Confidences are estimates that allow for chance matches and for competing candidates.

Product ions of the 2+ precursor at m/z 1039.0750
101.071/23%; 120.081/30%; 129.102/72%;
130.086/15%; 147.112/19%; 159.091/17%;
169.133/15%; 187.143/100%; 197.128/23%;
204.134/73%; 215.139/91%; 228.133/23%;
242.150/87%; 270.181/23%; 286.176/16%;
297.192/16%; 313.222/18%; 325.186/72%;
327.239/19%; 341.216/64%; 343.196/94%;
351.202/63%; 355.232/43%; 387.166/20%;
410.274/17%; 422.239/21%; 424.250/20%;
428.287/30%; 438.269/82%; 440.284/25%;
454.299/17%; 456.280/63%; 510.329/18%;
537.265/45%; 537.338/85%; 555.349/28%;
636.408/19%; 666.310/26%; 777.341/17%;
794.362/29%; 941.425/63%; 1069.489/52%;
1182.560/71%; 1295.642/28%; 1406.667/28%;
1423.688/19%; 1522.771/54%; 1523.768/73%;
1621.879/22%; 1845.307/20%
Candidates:
1. TLAGLVVQLLQFQEDAFGK (confidence 99%)
Modifications: none | Theoretical neutral mass: 2076.1255 Da | Matched intensity: 88% | Backbone bonds with an ion: 16 of 18 | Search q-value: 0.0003 | Source protein: SWI/SNF complex subunit SMARCC1 (SMARCC1, Q92922) | Protein positions: 76-94 | Protein's organism: Homo sapiens | Precursor neutral mass: 2076.135 Da | Residues whose order the peaks leave open: T1-L2, V7-Q8
What each peak is: y1 147.112 | y2 204.134 | y3 351.202 | y4 422.239 | y5 537.265 | y6 666.310 | y7 794.362 | y8 941.425 | y9 1069.489 | y10 1182.560 | y11 1295.642 | y13 1522.771 | b2 215.139 | b3 286.176 | b4 343.196 | b5 456.280 | b6 555.349 | y1-H2O 129.102 | y1-NH3 130.086 | y7-NH3 777.341 | b2-H2O 197.128 | b4-H2O 325.186 | b5-H2O 438.269 | b6-H2O 537.338 | b7-H2O 636.408 | a2 187.143 | a5 428.287 | internal-VQ 228.133 | internal-QL 242.150 | internal-GLV 270.181 | internal-VQL 341.216 | internal-QLL 355.232 | internal-LVVQ 440.284 | internal-VQLL 454.299 | imm(Q) 101.071 | imm(F) 120.081 | y13 isotope 1523.768

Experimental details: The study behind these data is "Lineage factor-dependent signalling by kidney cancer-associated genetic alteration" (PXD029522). The origin of the sample is Homo sapiens. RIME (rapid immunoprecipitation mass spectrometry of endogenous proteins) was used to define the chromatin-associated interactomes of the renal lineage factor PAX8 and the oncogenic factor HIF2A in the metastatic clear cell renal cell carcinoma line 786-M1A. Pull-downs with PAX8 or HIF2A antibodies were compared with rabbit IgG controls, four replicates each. For digestion, trypsin was used. Measured on Q Exactive (HCD).